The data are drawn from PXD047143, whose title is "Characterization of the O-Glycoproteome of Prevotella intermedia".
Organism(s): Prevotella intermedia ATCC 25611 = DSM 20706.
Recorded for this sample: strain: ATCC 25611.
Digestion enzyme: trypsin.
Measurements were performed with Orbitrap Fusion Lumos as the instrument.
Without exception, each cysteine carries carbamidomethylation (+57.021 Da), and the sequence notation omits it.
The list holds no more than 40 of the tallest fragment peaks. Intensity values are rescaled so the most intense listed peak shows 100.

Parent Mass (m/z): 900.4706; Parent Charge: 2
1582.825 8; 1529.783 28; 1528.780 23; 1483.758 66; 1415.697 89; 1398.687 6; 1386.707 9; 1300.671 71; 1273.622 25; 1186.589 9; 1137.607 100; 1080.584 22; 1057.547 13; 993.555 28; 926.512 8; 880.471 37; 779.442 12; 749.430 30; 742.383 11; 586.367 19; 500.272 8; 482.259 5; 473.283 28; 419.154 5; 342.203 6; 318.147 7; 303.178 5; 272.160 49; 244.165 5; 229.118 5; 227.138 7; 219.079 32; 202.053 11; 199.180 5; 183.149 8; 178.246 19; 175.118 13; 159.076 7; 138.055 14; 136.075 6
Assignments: 175.118 [y1 +R] | 303.178 [y2 +Q] | 473.283 [y4 +GL] | 586.367 [y5 +L] | 749.430 [y6 +Y] | 880.471 [y7 +M] | 993.555 [y8 +L] | 1080.584 [y9 +S] | 1137.607 [y10 +G] | 1300.671 [y11 +Y] | 1415.697 [y12 +D] | 1528.780 [y13 +I] | 159.076 [b2 +TG] | 272.160 [b3 +I] | 500.272 [b5 +ID] | 482.259 [b5-H2O] | 244.165 [a3] | 229.118 [internal-ID] | 342.203 [internal-IID] | 136.075 [immonium Y] | 1529.783 [y13 13C]
Peptide call: TGIIDYGSLMYLGLQR (firm, 99%)
Modifications: none; Formula: C81H130N20O24S; Monoisotopic mass: 1798.9288 Da; Share of listed intensity explained: 68%; Residues whose order the peaks leave open: T1-G2, G13-L14
Probable second peptide in the scan: AM(+15.99)VPLSEMFGYVTALR (2+), giving 219.079 [b2] | 318.147 [b3] | 779.442 [y7] | 926.512 [y8] | 1057.547 [y9] | 1186.589 [y10] | 1273.622 [y11] | 1386.707 [y12] | 1483.758 [y13] | 1582.825 [y14]